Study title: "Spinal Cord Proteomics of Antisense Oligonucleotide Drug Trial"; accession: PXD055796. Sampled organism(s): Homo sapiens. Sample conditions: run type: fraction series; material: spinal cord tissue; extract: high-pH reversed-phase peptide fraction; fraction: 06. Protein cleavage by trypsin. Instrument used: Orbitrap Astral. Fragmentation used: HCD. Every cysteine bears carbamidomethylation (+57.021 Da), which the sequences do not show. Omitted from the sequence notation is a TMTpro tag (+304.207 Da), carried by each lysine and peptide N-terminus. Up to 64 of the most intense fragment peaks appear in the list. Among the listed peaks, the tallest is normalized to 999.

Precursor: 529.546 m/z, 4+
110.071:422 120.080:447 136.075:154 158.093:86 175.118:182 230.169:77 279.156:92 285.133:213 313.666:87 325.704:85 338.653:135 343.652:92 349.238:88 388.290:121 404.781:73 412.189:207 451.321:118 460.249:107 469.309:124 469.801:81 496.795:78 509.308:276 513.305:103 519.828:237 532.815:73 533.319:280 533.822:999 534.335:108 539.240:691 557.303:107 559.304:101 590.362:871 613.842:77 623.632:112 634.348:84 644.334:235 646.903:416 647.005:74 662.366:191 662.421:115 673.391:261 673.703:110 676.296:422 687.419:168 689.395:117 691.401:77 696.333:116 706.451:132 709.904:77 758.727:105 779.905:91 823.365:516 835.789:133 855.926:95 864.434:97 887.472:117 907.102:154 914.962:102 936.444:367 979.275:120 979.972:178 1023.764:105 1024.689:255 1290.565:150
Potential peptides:
- AKEELIFHCGFR, confident, 99%
PTMs: only the fixed ones
Monoisotopic mass: 2114.1592 Da
Share of listed intensity explained: 50%
Backbone bonds with an ion: 8 of 11
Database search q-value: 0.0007
Species: Homo sapiens
Stretches of unproven order: A1-K2, C9-F11
Annotated peaks: 110.071 -> imm. H, 120.080 -> imm. F, 158.093 -> y1-NH3, 175.118 -> y1, 285.133 -> internal-FH, 338.653 -> y5++, 404.781 -> b2++, 412.189 -> y6++, 469.309 -> b3++, 533.822 -> b4++, 539.240 -> y4, 590.362 -> b5++, 646.903 -> b6++, 676.296 -> y5, 823.365 -> y6, 936.444 -> y7